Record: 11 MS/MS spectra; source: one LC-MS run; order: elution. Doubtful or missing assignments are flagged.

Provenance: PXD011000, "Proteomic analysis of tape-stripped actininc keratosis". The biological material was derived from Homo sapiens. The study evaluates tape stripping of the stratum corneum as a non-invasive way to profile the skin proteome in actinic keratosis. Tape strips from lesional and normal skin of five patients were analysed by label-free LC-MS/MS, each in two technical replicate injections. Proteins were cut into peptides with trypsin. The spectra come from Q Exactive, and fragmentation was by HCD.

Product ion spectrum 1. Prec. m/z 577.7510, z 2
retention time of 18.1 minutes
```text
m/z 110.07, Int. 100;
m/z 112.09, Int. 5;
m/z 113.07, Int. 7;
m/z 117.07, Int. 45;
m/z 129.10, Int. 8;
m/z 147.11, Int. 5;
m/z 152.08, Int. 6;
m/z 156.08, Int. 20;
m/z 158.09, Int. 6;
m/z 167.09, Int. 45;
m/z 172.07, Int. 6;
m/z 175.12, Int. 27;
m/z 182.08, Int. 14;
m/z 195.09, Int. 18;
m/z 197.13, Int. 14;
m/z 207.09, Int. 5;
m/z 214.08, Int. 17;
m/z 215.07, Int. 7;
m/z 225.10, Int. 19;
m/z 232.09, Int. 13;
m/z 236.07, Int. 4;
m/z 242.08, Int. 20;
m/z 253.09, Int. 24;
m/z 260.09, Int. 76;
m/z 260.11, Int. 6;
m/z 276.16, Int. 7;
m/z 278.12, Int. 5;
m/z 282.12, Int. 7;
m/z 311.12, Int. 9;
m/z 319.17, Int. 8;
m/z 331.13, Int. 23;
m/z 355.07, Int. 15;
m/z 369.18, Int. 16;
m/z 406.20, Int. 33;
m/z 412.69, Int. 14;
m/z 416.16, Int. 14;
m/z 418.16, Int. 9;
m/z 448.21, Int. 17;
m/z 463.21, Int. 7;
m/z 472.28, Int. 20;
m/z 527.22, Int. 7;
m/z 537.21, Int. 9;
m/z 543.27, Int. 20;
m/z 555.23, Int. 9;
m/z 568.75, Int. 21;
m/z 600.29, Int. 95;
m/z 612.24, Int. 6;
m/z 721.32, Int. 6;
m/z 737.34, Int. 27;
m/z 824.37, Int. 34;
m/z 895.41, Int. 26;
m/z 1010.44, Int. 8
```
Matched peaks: imm(H) 110.07 | imm(R-NH3) 112.09 | a1 117.07 | y1-NH3 158.09 | internal HG-CO 167.09 | y1 175.12 | internal HG 195.09 | internal SH-H2O 207.09 | internal SH 225.10 | a2 232.09 | b2-H2O 242.08 | b2 260.09 | internal SHG 282.12 | y3 319.17 | b3 331.13 | y7 2+ 369.18 | y4 406.20 | y8 2+ 412.69 | b4 418.16 | y9 2+ 448.21 | b5-H2O 537.21 | y5 543.27 | prec-H2O 2+ 568.75 | y6 600.29 | b6 612.24 | y7 737.34 | y8 824.37 | y9 895.41 | y10 1010.44
Suggested sequence: (+57.02)-SDASHGHSGSR
Confidence: 90%
Could also be: none close
From protein: Filaggrin (FLG, P20930); Organism: Homo sapiens

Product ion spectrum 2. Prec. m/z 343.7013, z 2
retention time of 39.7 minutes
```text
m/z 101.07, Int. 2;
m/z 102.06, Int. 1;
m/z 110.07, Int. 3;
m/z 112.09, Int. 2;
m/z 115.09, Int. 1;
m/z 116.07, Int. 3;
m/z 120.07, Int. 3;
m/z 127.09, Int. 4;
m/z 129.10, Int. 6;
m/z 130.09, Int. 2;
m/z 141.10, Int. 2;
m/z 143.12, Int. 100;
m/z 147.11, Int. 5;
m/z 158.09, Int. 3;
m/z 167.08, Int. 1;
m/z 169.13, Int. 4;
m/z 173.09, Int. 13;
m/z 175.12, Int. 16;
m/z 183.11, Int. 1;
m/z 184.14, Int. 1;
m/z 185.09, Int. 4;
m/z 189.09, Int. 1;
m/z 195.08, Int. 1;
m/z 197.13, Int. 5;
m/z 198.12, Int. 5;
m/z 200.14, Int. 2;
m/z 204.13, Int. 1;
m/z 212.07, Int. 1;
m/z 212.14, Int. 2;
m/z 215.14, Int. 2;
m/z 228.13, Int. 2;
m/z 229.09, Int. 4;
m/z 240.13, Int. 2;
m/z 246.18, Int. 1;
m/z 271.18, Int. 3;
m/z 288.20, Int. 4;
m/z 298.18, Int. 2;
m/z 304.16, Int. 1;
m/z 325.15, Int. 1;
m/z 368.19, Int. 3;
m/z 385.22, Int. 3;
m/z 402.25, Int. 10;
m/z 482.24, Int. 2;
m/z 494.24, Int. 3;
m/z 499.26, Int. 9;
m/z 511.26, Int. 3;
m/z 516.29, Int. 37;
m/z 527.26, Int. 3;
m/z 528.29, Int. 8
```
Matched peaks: imm(R-NH3) 112.09 | a1 143.12 | y1-NH3 158.09 | y1 175.12 | a2 200.14 | b2 228.13 | internal GGGG 229.09 | y2-NH3 271.18 | y2 288.20 | y4-NH3 385.22 | y4 402.25 | y6-NH3 499.26 | y6 516.29
Suggested sequence: (+57.02)-LGGGGLR
Confidence: 75%
Could also be: none close

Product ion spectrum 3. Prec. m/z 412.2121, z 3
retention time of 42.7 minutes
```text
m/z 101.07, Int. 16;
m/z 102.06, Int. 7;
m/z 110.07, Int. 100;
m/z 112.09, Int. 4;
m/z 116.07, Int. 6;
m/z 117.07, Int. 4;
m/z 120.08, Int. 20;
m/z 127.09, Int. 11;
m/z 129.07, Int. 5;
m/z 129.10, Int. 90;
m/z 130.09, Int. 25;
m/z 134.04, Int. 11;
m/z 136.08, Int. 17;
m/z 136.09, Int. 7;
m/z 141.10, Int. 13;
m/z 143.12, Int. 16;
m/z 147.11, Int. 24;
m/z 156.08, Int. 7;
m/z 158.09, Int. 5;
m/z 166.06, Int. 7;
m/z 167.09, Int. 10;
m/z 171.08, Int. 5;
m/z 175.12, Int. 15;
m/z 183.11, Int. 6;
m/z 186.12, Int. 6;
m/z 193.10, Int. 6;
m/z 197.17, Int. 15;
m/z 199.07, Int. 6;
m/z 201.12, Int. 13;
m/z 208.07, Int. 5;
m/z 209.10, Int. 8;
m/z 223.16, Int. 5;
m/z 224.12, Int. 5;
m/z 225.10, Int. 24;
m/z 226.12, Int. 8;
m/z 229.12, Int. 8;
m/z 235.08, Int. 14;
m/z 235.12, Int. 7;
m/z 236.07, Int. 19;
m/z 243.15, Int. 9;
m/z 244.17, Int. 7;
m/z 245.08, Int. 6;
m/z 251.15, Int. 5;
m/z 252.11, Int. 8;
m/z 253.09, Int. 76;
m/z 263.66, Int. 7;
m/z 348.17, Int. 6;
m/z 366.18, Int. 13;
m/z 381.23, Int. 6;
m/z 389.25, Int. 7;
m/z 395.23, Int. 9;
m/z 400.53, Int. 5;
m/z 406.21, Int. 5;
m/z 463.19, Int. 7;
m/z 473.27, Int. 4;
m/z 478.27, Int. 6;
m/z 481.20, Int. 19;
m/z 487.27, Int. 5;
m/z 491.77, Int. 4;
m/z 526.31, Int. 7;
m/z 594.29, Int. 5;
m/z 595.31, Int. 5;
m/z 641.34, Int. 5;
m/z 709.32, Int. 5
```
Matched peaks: imm(H) 110.07 | y1-H2O 129.10 | y1-NH3 130.09 | y1 147.11 | internal LD-CO 201.12 | internal HL-CO 223.16 | internal HN-CO 224.12 | a2 225.10 | internal LD 229.12 | b2-H2O 235.08 | internal NK 243.15 | internal HL 251.15 | internal HN 252.11 | b2 253.09 | y4 2+ 263.66 | b3-H2O 348.17 | b3 366.18 | y3 389.25 | prec-H2O 3+ 406.21 | b4-H2O 463.19 | b4 481.20 | y8 2+ 491.77 | y4 526.31 | b5 594.29 | y5 641.34 | b6 709.32
Suggested sequence: DHLDIDHNKK
Confidence: 99%
Could also be: none close
From protein: Filaggrin (FLG, P20930); Organism: Homo sapiens; Termini: one end was not made by the enzyme

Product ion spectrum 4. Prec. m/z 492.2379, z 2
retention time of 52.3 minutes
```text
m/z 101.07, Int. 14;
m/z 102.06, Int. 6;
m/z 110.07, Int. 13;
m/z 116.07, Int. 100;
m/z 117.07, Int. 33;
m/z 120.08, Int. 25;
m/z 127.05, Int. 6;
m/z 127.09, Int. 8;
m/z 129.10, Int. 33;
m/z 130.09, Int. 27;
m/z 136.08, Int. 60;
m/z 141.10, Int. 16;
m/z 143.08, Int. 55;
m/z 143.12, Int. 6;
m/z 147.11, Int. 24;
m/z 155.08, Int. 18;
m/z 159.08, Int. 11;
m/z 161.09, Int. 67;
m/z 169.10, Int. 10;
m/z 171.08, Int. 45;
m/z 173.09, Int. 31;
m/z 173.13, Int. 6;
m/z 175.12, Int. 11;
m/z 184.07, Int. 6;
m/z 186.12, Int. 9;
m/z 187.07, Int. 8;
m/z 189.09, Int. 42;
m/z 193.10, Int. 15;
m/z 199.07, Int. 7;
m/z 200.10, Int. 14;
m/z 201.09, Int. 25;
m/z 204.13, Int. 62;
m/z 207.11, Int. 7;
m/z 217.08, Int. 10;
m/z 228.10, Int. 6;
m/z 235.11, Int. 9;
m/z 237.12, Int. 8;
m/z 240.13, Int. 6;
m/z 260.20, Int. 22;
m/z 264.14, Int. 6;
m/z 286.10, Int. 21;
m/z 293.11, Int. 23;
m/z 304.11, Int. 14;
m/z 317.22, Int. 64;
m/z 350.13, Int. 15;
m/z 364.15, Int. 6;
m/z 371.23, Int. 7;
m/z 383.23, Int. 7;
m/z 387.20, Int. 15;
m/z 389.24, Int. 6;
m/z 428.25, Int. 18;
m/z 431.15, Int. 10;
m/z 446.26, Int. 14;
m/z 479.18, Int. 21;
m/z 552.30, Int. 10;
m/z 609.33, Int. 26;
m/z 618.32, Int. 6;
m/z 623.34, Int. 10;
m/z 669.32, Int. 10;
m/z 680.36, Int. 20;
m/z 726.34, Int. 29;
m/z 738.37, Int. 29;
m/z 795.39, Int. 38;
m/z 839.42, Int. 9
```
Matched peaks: y1-H2O 129.10 | y1-NH3 130.09 | imm(Y) 136.08 | y1 147.11 | a2 161.09 | b2-H2O 171.08 | b2 189.09 | y2 260.20 | b3-H2O 286.10 | b3 304.11 | internal DAY 350.13 | y3-H2O 428.25 | y3 446.26 | y4 609.33 | y5 680.36 | y6 795.39
Suggested sequence: STDAYE(+57.02)LK
Confidence: 70%
Could also be: none close

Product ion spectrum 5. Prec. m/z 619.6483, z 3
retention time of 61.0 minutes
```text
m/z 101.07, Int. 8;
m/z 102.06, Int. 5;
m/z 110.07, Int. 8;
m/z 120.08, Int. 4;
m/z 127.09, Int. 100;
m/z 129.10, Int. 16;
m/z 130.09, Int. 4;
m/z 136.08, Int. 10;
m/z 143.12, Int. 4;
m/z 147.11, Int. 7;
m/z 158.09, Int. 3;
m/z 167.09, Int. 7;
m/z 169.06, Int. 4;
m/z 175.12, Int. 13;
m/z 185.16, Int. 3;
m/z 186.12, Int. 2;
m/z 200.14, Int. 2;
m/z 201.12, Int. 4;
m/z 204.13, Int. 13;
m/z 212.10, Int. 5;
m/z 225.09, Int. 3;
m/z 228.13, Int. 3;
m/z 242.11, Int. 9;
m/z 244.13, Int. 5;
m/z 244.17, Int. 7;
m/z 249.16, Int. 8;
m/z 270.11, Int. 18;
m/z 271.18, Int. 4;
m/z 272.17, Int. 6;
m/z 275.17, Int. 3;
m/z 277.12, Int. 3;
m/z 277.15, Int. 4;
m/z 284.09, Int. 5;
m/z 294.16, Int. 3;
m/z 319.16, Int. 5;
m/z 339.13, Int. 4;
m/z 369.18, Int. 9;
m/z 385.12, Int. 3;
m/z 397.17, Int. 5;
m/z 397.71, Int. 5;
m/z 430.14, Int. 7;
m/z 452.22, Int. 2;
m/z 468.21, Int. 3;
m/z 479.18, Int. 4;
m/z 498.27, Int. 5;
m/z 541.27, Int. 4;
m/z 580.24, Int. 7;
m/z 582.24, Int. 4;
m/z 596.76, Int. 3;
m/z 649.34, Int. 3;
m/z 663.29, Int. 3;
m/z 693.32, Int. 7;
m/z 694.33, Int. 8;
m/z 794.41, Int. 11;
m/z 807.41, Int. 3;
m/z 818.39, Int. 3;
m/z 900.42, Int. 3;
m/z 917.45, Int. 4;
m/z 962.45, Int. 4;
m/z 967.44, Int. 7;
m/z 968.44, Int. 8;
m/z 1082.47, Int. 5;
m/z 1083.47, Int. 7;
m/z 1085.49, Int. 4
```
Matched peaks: imm(Q) 101.07 | a1 102.06 | imm(H) 110.07 | y1-H2O 129.10 | y1-NH3 130.09 | y1 147.11 | b2-H2O 169.06 | y2-H2O 186.12 | y2 204.13 | y3 275.17 | b3-H2O 284.09 | b4-H2O 397.17 | y8 2+ 397.71 | b5-H2O 468.21 | y5 541.27 | y8 794.41 | b8-H2O 818.39 | b9-H2O 917.45
Suggested sequence: EGDIAVH(+57.02)GVQPGVHEAGK
Confidence: 40%
Could also be: none close

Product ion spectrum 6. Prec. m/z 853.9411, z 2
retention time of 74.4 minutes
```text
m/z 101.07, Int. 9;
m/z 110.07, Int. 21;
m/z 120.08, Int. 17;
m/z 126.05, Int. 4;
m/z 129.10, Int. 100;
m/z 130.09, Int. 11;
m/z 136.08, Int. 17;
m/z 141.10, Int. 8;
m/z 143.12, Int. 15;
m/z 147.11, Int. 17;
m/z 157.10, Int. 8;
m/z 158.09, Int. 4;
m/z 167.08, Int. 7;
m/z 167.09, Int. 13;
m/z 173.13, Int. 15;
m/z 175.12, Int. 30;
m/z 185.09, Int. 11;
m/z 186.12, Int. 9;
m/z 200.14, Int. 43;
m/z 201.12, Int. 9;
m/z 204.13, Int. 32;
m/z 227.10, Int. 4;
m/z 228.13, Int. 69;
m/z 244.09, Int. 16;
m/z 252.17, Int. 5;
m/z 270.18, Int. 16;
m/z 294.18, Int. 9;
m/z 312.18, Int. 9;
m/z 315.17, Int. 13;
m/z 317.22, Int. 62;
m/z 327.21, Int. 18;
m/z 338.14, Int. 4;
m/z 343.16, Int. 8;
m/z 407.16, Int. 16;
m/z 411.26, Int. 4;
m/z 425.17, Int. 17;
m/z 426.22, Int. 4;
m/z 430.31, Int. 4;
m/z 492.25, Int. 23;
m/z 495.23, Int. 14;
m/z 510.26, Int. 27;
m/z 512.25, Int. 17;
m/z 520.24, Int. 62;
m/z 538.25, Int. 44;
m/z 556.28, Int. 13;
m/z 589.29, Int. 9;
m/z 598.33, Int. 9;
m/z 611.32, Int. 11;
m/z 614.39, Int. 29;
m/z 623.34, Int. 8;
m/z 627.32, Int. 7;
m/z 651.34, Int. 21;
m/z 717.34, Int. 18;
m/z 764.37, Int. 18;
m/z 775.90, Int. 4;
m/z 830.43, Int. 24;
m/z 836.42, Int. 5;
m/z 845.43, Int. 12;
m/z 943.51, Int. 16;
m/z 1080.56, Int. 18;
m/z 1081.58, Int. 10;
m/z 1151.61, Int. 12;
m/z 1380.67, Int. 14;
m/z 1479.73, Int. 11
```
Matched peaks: imm(Q) 101.07 | imm(H) 110.07 | a1 129.10 | imm(Y) 136.08 | b1 157.10 | y1-NH3 158.09 | y1 175.12 | a2 200.14 | b2 228.13 | y2 312.18 | b3 327.21 | y3 426.22 | b5 556.28 | y4 589.29 | b6 627.32 | y5 717.34 | b7 764.37 | y13 2+ 775.90 | y6 830.43 | prec-NH3 2+ 845.43 | y7 943.51 | y8 1080.56 | y9 1151.61 | y11 1380.67 | y12 1479.73
Suggested sequence: (+57.02)-VAVNDAHLLQYNHR
Confidence: 90%
Could also be: none close
From protein: Galectin-3 (LGALS3, P17931); Organism: Homo sapiens

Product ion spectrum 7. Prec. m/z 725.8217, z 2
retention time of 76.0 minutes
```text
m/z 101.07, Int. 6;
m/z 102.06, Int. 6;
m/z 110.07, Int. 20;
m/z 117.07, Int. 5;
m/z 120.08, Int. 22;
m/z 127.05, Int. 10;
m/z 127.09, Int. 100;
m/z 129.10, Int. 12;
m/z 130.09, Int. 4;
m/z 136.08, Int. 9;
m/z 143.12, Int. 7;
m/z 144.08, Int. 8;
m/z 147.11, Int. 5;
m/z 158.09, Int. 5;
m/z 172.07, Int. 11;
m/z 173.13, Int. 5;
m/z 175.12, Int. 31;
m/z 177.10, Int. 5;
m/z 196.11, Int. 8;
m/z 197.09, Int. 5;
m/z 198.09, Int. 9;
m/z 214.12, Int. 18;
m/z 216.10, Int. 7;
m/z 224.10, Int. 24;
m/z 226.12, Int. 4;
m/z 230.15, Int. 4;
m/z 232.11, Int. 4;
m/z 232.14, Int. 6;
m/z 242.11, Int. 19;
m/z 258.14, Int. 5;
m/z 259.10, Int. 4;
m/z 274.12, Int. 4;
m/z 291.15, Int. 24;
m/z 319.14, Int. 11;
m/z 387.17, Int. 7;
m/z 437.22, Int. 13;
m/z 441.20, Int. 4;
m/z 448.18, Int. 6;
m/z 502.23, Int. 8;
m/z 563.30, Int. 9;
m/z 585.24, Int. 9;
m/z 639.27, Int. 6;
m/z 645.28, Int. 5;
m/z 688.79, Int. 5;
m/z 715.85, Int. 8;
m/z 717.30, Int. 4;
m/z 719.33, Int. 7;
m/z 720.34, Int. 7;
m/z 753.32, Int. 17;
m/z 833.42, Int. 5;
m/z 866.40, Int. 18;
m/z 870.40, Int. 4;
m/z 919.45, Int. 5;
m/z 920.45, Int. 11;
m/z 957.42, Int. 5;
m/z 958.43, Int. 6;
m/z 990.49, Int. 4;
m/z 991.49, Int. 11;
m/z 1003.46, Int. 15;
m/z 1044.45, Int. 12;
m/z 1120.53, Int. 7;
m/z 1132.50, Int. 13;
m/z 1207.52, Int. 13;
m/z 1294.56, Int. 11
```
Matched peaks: imm(E) 102.06 | imm(H) 110.07 | imm(F) 120.08 | a1 144.08 | y1-NH3 158.09 | b1 172.07 | y1 175.12 | a2 291.15 | b2 319.14 | y3 437.22 | b7-H2O 2+ 441.20 | b3 448.18 | y8 2+ 502.23 | b4 585.24 | y5 639.27 | prec-NH3 2+ 717.30 | y6 753.32 | y7 866.40 | y8 1003.46 | y9 1132.50
Suggested sequence: (+57.02)-NFEHLNSDFDR
Confidence: 90%
Could also be: none close
From protein: NADP-dependent malic enzyme (ME1, P48163); Organism: Homo sapiens

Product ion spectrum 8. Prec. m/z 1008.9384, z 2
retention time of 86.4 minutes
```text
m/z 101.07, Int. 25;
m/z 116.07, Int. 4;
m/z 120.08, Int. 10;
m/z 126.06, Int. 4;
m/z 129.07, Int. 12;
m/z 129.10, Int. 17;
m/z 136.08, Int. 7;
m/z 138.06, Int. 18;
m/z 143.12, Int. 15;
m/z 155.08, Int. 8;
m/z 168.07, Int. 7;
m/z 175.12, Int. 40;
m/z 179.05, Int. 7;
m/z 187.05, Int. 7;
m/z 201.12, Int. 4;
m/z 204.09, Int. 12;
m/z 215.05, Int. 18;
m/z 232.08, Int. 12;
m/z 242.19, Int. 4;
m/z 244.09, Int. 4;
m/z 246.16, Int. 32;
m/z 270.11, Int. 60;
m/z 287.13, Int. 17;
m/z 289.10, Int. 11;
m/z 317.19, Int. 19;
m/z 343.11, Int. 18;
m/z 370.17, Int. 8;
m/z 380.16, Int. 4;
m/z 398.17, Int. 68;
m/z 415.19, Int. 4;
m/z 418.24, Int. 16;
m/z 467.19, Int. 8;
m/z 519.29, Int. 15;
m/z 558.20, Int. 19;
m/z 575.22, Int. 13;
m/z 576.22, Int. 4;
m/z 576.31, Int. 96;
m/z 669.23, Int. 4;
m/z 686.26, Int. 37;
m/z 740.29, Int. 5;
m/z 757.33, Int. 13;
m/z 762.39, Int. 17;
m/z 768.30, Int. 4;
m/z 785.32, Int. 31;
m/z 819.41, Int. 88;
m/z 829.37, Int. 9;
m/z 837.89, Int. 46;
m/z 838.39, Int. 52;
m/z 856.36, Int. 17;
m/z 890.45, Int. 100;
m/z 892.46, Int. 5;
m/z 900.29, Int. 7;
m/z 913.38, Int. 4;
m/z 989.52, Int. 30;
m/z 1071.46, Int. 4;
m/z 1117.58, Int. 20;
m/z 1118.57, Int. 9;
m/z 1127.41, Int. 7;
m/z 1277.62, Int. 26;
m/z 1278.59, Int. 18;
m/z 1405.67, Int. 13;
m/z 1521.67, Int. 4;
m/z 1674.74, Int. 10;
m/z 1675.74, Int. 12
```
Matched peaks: imm(Q) 101.07 | internal AG 129.07 | internal PG 155.08 | y1 175.12 | a2 187.05 | b2 215.05 | internal DQ 244.09 | y2 246.16 | internal PGD 270.11 | internal QC(+57.02) 289.10 | y3 317.19 | b3 343.11 | internal QPGD 398.17 | y4 418.24 | y5 519.29 | internal PGDQC(+57.02) 558.20 | y6 576.31 | internal PGDQC(+57.02)Q 686.26 | y7 762.39 | y8 819.41 | y16-NH3 2+ 829.37 | y16 2+ 837.89 | y16 2+ isotope 838.39 | y9 890.45 | b8 900.29 | y10 989.52 | y11 1117.58 | b10 1127.41 | y12 1277.62 | y13 1405.67
Suggested sequence: C(+39.99)AQPGDQC(+57.02)QVAGWGTTAAR
Confidence: 75%
Could also be: none close

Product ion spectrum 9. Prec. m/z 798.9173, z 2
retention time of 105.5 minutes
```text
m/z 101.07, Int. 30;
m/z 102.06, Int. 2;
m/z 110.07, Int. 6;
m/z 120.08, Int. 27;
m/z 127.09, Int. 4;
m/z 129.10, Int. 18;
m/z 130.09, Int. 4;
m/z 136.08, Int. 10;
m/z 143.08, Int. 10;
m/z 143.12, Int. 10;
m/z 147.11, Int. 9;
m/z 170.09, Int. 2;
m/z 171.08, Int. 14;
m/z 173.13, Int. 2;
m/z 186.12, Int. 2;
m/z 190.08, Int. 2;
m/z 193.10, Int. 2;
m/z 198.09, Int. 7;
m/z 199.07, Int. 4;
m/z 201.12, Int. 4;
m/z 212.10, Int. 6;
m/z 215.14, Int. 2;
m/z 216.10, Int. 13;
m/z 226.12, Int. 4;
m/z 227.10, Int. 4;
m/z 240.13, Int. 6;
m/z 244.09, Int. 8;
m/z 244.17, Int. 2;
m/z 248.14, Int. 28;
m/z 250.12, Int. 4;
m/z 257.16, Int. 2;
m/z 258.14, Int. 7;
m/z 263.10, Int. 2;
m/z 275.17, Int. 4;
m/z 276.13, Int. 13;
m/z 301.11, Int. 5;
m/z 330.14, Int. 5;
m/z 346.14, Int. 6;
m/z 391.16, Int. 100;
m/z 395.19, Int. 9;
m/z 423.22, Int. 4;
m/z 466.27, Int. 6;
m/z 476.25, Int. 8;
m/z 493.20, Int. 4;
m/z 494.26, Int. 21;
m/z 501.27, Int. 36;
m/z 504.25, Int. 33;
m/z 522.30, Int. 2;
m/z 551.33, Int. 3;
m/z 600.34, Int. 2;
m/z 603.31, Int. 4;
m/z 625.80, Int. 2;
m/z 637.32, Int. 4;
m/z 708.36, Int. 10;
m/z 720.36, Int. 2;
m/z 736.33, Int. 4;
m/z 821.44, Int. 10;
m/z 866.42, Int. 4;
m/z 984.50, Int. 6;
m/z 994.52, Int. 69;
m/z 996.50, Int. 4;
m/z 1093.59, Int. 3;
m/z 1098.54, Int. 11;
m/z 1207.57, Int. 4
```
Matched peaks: a1 101.07 | imm(E) 102.06 | imm(F) 120.08 | y1-H2O 129.10 | y1-NH3 130.09 | y1 147.11 | internal PE 227.10 | a2 248.14 | y2-H2O 257.16 | y2-NH3 258.14 | internal FD 263.10 | y2 275.17 | b2 276.13 | b3 391.16 | internal PPEA 395.19 | internal VPPE 423.22 | a4 476.25 | internal PPEAV 494.26 | y4 501.27 | b4 504.25 | y5 600.34 | b5 603.31 | y9 994.52 | y10 1093.59
Suggested sequence: (+57.02)-AFDLVPPEAVPEQK
Confidence: 75%
Could also be: none close

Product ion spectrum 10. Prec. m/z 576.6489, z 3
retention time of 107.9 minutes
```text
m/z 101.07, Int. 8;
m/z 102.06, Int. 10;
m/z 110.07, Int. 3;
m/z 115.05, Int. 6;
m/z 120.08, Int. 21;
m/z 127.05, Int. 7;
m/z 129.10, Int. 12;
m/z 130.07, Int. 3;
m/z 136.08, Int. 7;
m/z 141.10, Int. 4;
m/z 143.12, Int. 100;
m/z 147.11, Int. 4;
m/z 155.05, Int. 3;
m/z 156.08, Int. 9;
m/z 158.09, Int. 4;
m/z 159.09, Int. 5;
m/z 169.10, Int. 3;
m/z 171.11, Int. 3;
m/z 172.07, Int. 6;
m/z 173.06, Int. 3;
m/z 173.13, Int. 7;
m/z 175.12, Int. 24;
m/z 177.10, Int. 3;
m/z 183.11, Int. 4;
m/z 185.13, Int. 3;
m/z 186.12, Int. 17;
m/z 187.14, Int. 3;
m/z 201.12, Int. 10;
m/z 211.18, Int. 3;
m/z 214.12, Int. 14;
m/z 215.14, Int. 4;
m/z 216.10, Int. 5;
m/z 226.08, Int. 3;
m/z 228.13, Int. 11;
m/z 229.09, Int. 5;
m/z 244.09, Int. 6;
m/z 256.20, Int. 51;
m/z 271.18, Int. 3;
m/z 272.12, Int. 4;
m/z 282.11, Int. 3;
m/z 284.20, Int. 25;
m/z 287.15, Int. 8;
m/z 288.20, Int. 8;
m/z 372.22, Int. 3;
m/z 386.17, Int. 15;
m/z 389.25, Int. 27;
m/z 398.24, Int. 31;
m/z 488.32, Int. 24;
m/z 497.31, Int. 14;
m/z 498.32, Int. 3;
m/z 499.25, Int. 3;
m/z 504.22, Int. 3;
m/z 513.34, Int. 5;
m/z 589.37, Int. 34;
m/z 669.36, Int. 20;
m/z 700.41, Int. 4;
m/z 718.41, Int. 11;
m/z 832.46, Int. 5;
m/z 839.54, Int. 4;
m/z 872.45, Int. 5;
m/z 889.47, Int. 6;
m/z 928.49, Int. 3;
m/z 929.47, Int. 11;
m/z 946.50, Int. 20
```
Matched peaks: imm(E) 102.06 | internal GG 115.05 | a1 143.12 | y1-NH3 158.09 | b1 171.11 | internal GN 172.07 | internal GD 173.06 | internal TV-CO 173.13 | y1 175.12 | internal TV-H2O 183.11 | y3-H2O 2+ 186.12 | internal TL-CO 187.14 | internal TV 201.12 | internal NV 214.12 | internal TL 215.14 | internal NE-CO 216.10 | internal NE-H2O 226.08 | internal LN 228.13 | internal GGN 229.09 | internal NE 244.09 | a2 256.20 | y2-NH3 271.18 | internal VGD 272.12 | b2 284.20 | y2 288.20 | y3-NH3 372.22 | internal NVGD 386.17 | y3 389.25 | b3 398.24 | y4 488.32 | b4 497.31 | y5 589.37 | b6 669.36 | y6-H2O 700.41 | y6 718.41 | y7 832.46 | y8-NH3 872.45 | y8 889.47 | y9-H2O 928.49 | y9-NH3 929.47 | y9 946.50
Suggested sequence: (+57.02)-ILNVGDIGGNETVTLR
Confidence: 90%
Could also be: none close
From protein: Protein-glutamine gamma-glutamyltransferase K (TGM1, P22735); Organism: Homo sapiens

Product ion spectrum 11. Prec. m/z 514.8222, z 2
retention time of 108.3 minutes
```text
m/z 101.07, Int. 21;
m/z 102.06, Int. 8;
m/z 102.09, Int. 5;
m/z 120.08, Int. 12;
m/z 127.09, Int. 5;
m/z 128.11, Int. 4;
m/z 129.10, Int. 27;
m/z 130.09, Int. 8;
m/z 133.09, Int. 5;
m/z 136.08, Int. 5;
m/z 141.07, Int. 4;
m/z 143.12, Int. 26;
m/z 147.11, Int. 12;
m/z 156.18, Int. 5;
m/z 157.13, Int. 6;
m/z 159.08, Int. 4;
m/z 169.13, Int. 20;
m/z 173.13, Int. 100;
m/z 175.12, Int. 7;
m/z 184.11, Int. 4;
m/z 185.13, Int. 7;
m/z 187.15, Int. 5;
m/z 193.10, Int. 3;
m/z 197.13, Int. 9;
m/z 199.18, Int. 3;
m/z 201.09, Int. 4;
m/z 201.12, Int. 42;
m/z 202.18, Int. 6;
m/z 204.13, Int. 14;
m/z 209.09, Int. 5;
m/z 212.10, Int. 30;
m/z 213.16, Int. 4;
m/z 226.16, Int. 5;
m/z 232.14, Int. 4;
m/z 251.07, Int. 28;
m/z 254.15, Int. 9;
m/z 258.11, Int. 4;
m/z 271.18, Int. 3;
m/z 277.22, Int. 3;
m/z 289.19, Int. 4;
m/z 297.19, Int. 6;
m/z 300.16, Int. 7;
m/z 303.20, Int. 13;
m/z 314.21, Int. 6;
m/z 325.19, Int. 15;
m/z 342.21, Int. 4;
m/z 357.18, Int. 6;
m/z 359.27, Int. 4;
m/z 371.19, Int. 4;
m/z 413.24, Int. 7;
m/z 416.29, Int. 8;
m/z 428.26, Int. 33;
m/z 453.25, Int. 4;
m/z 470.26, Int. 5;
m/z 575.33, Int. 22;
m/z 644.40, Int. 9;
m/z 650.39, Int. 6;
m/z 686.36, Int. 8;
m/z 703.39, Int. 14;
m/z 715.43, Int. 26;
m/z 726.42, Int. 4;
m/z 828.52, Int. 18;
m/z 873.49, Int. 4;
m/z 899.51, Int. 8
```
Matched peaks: y1-H2O 129.10 | y1-NH3 130.09 | y1 147.11 | a2 173.13 | b2 201.12 | b3 314.21 | internal AE(+57.02)V 357.18 | y3 359.27 | internal IAE(+57.02) 371.19 | internal IAE(+57.02)V 470.26 | y5 644.40 | y6 715.43 | y7 828.52
Suggested sequence: SLIAE(+57.02)VLVK
Confidence: 30%
Could also be: none close